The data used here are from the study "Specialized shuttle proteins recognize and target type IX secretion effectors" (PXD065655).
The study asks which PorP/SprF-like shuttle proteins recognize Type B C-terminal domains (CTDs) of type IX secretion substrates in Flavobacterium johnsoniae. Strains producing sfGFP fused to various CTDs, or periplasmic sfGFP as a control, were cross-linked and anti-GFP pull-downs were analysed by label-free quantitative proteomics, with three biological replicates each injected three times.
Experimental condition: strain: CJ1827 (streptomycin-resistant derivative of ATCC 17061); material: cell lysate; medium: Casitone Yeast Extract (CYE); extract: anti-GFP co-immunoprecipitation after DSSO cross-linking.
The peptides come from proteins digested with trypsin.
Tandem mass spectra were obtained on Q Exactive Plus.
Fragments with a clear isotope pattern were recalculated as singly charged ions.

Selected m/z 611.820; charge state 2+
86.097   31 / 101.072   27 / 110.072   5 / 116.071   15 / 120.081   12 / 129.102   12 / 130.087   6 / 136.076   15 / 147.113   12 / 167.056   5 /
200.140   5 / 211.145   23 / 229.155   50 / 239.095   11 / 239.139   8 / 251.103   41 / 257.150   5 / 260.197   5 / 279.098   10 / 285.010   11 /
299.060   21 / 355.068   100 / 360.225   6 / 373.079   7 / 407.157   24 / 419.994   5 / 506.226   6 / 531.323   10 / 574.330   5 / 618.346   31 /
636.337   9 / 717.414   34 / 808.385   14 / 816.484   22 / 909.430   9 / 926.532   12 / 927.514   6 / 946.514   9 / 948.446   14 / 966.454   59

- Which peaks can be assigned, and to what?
  86.097  imm L/I
101.072  imm Q
129.102  y1-H2O
130.087  y1-NH3
136.076  imm Y
147.113  y1
251.103  a2
260.197  y2
279.098  b2
407.157  b3
506.226  b4
618.346  y6
717.414  y7
816.484  y8
926.532  y9-H2O
927.514  y9-NH3

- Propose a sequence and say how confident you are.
  DYQVVSN(deam)GVLK
Confidence: good

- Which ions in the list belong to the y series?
  y1, y2, y6, y7 and y8.